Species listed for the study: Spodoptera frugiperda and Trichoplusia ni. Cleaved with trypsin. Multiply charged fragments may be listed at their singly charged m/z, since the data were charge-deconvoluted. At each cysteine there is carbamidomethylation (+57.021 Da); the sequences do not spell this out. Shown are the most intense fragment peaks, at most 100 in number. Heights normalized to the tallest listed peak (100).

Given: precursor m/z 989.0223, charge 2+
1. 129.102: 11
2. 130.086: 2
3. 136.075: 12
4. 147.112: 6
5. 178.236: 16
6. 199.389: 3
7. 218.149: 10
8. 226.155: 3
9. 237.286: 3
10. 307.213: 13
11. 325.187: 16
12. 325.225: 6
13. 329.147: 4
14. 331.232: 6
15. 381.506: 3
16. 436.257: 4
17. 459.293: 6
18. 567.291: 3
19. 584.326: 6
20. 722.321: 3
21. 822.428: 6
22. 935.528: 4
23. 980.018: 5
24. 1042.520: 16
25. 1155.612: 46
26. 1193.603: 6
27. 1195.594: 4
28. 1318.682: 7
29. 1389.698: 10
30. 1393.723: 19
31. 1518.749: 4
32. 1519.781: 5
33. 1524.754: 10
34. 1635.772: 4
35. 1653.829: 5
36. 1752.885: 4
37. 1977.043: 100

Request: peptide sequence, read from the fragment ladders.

With m/z 989.0223 and charge 2+, the precursor has a neutral mass of 1976.030 Da.

y ions: C-terminus first, starting mass water plus a proton (19.018):
y1 147.112: +128.094 = K
y2 218.149: +71.037 = A
y3 331.232: +113.083 = L/I
y4 459.293: +128.061 = Q
y? 822.428: +363.135 = an open gap
y? 935.528: +113.100 = L/I
y? 1193.603: +258.075 = maybe E + E
y? 1393.723: +200.120 = perhaps L/I + S, or T + V (order unknown)
y? 1524.754: +131.031 = M
The whole peptide (MH+) lies 452.28 above the last y ion, matching an open gap

b series read N-terminus first; origin at a proton (1.007):
b2 226.155: +225.148 = perhaps K + P (order unknown)
b3 325.225: +99.070 = V
b5 584.326: +259.101 = perhaps C(+57.02) + V, or M + Q (order unknown)
b? 1042.520: +458.194 = an open gap
b? 1155.612: +113.092 = L/I
b? 1318.682: +163.070 = Y
b? 1518.749: +200.067 = perhaps A + E (order unknown)

Joining the ladders at b 325.225 and y 1524.754: 128.07 = Q

That gives {225.148}VQM{200.120}{258.075}LY{200.067}QLAK; these steps do not settle the rest. Mass does not tell L from I, so L stands for either.

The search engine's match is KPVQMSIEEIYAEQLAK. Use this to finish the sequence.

Gap 225.148 -> KP (225.148)
Gap 200.120 -> SI (200.116)
Gap 258.075 -> EE (258.085)
Gap 200.067 -> AE (200.080)
The peptide's calculated mass is 1976.029 Da.

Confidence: very strong
Matched peaks:
m/z 147.11: y(1)+
m/z 218.15: y(2)+
m/z 331.23: y(3)+
m/z 459.29: y(4)+
m/z 822.43: y(7)+
m/z 935.53: y(8)+
m/z 1193.60: y(10)+
m/z 1393.72: y(12)+
m/z 1524.75: y(13)+
m/z 226.16: b(2)+
m/z 325.23: b(3)+
m/z 584.33: b(5)+
m/z 1042.52: b(9)+
m/z 1155.61: b(10)+
m/z 1318.68: b(11)+
m/z 1389.70: b(12)+
m/z 1518.75: b(13)+
m/z 129.10: y(1)-H2O+
m/z 130.09: y(1)-NH3+
m/z 1635.77: y(14)-NH3+
m/z 307.21: b(3)-H2O+
m/z 436.26: b(4)-NH3+
m/z 567.29: b(5)-NH3+
m/z 980.02: prec-H2O++
m/z 1977.04: prec+
m/z 325.19: int. PVQ
m/z 329.15: int. AEQ
m/z 136.08: imm. Y